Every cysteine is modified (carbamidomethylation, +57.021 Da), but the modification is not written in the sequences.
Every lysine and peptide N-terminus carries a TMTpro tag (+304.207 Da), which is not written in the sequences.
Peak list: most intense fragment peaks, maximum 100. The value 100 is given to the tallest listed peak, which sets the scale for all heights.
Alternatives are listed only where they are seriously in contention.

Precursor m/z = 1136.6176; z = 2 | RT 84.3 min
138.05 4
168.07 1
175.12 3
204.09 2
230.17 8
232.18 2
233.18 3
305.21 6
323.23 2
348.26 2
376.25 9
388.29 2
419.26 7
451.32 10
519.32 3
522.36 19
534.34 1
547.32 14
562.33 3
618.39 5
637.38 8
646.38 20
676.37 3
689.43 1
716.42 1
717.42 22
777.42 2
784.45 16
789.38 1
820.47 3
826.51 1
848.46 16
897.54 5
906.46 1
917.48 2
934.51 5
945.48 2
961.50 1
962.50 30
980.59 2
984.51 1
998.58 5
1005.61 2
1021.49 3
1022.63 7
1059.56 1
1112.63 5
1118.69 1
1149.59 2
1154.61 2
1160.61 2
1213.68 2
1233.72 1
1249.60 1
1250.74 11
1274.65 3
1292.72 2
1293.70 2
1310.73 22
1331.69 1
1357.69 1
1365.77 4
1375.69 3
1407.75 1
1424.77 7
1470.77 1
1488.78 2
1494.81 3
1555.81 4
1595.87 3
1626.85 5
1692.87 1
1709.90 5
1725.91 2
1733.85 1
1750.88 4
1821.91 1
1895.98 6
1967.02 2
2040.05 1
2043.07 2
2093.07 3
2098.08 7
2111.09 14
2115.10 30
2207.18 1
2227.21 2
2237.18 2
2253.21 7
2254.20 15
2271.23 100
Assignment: NQVAMNPTNTIFDAK
Reliability: 99%
Chemical formula: C87[13C]14H164N22[15N]4O30S | Mass error: +1.2 ppm | Matched intensity: 48% | Cleavages seen: 14 of 14 | Source protein: Heat shock-related 70 kDa protein 2 (Hspa2, P14659) | Residues: 58-72 | Organism: Rattus norvegicus | Precursor neutral mass: 2271.221 Da | Order not fixed by the main ion series: none
Fragment annotation:
y1: 451.32
y2: 522.36
y3: 637.38
y4: 784.45
y5: 897.54
y6: 998.58
y7: 1112.63
y8: 1213.68
y9: 1310.73
y10: 1424.77
y11: 1555.81
y12: 1626.85
y13: 1725.91
b1: 419.26
b2: 547.32
b3: 646.38
b4: 717.42
b5: 848.46
b6: 962.50
b7: 1059.56
b8: 1160.61
b9: 1274.65
b10: 1375.69
b11: 1488.78
b13: 1750.88
b14: 1821.91
y9-H2O: 1292.72
y9-NH3: 1293.70
y10-NH3: 1407.75
b6-NH3: 945.48
b10-H2O: 1357.69
b11-H2O: 1470.77
b13-NH3: 1733.85
a2: 519.32
a3: 618.39
a4: 689.43
a5: 820.47
a6: 934.51
tag ion: 305.21

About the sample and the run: The biological material was derived from Rattus norvegicus. Cleaved with trypsin. Source instrument: Q Exactive HF.